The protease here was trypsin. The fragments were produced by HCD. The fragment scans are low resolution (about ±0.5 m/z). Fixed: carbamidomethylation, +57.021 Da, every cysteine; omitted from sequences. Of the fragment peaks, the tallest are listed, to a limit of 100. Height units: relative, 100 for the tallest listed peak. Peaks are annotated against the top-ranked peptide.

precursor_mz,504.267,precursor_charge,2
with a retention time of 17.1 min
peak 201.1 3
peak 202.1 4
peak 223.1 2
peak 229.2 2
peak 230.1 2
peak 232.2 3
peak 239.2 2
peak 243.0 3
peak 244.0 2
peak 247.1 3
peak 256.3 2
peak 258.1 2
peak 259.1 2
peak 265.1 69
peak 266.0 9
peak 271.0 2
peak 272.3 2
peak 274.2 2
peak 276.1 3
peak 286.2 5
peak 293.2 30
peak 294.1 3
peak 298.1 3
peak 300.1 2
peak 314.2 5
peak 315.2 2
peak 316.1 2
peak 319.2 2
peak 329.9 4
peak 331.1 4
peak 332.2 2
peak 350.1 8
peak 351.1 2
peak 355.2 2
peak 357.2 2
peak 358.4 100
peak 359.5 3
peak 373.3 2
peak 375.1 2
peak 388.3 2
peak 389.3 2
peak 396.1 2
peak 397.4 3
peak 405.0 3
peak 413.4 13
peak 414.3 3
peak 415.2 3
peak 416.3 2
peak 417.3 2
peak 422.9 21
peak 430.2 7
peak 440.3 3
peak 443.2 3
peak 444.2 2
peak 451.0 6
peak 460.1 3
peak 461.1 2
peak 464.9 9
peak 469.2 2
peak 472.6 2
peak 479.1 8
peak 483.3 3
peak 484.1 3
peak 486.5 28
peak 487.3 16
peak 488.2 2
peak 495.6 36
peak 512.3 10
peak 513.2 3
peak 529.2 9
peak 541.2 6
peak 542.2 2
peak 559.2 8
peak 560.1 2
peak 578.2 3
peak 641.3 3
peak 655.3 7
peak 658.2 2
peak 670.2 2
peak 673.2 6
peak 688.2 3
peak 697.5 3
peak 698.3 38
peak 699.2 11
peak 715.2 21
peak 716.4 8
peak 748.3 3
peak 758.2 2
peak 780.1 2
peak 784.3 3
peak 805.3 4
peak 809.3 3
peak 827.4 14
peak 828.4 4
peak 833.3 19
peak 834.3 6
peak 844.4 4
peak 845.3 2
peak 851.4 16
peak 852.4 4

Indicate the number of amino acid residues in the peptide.
The peptide has 8 residues.

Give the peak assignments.
331.1: y2
430.2: y3
529.2: y4
715.2: y6
358.4: y6++
844.4: y7
422.9: y7++
293.2: b2
350.1: b3
479.1: b4
578.2: b5
833.3: b7
314.2: y2-NH3
512.3: y4-NH3
641.3: y5-NH3
698.3: y6-NH3
827.4: y7-NH3
265.1: a2 or y4++
495.6: p-H2O++
351.1: b3 M+1
513.2: y4-NH3 M+1
699.2: y6-NH3 M+1
716.4: y6 M+1
828.4: y7-NH3 M+1
834.3: b7 M+1
845.3: y7 M+1

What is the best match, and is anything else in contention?
YEGEVVRR - 99%

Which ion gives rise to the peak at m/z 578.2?
mz=578.2; ion=b5; description=the first 5 residues (YEGEV), charge 1+

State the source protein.
Large ribosomal subunit protein uL6 (rplF, P46898), residues 165 to 172.